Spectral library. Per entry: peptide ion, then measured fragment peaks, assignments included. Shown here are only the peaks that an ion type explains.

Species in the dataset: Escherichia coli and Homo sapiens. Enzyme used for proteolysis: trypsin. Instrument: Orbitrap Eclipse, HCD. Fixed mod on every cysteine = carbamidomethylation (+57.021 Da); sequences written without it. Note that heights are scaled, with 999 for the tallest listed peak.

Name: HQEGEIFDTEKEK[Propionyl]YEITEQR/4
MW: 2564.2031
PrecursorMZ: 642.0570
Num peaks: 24
110.07 146 H immonium
120.08 872 F immonium
136.08 349 Y immonium
175.12 252 y1
263.10 185 int(FD)
266.12 239 b2
303.18 346 y2
432.22 198 y3
533.27 954 y4
581.23 960 b5
646.35 643 y5
690.36 179 y10++
694.32 999 b6
775.39 432 y6
805.40 356 y12++
814.38 237 b13++
841.39 158 b7
853.91 204 y13-H2O++
862.92 475 y13++
936.46 316 y14++
938.46 275 y7
956.41 145 b8
1122.58 162 y8
1251.62 208 y9
How sure: 90%